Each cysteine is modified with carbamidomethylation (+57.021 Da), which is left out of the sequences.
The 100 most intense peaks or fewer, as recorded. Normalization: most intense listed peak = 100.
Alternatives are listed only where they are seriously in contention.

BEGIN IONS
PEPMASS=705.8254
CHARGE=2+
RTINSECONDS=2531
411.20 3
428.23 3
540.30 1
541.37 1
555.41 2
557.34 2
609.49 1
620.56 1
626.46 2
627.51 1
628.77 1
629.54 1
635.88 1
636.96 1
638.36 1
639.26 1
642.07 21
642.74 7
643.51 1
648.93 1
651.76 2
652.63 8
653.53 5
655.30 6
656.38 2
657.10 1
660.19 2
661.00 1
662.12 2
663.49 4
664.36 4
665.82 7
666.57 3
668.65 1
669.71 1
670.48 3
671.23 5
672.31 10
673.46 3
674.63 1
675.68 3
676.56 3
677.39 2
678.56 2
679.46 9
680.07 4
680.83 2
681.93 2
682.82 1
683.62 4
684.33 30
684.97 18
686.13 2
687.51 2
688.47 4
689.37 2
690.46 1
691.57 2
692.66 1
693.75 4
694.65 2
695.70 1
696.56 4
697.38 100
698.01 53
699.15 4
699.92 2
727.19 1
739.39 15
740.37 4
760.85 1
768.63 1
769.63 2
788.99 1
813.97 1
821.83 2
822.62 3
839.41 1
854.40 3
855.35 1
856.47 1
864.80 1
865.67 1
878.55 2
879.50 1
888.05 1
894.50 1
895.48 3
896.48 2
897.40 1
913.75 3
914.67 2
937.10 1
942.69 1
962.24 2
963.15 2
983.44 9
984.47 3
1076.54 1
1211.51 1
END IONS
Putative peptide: (+43.01)-RLDEDLAGYCR
How sure: 0.85
Close rivals: none
Mods: carbamylation on the N-terminus
Formula: C57H91N19O21S
Theoretical neutral mass: 1409.6358 Da
Intensity explained: 14%
Cleavages seen: 3 of 10
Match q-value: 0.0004
Source protein: 2',3'-cyclic-nucleotide 3'-phosphodiesterase (Cnp, P16330)
Organism: Mus musculus
Neutral mass: 1409.636 Da
Fragment annotation:
411.20 → b3-NH3
428.23 → b3
655.30 → b5-NH3
656.38 → b5-NH3 13C
672.31 → b5
673.46 → b5 13C
739.39 → y6
740.37 → y6 13C
854.40 → y7
855.35 → y7 13C
895.48 → b8-H2O
983.44 → y8
984.47 → y8 13C

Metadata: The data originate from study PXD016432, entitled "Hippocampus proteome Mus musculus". Source organism: Mus musculus. Protease used: trypsin. The fragmentation method was CID, and the measurements were made on Orbitrap Fusion ETD. The fragment scans are low resolution (about ±0.5 m/z).